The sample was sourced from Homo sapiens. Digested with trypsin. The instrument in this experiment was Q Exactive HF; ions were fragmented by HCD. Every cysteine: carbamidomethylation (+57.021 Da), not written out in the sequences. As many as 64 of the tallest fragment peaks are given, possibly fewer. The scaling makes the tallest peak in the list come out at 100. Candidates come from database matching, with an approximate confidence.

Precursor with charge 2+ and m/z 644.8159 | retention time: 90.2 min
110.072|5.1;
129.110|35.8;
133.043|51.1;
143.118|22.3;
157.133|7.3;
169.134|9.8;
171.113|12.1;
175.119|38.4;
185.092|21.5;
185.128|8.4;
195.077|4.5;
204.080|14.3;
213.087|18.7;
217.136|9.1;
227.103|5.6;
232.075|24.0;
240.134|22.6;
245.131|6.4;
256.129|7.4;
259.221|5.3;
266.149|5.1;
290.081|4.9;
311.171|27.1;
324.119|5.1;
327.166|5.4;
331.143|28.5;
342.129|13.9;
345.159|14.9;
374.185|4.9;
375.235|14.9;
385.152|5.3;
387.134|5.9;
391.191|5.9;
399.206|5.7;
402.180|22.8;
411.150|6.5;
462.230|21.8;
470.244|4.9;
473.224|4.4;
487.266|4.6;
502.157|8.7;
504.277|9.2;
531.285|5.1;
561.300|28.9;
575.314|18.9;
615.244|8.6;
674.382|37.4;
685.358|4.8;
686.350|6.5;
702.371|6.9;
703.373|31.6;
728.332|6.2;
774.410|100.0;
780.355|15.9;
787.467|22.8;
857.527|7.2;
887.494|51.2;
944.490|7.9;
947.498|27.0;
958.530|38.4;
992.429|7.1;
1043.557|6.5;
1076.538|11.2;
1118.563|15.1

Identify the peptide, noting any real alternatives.
  DPECLLVATDR, very strong, 99%

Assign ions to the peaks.
  133.043 immonium C(cam)
  175.119 y1
  674.382 y6
  561.300 y5
  947.498 y8
  787.467 y7
  462.230 y4
  185.092 a2
  213.087 b2
  342.129 b3
  1076.538 y9
  502.157 b4
  615.244 b5
  728.332 b6
  391.191 y3
  387.134 int(PEC)
  324.119 b3-H2O
  195.077 b2-H2O
Further peaks fit a co-eluting peptide: GLCAIAQAESLR, charge 2, m/z 644.84; its peaks: b2 171.113, b3 331.143, y3 375.235, b4 402.180, y4 504.277, y5 575.314, y6 703.373, y7 774.410, y8 887.494, y9 958.530, y10 1118.563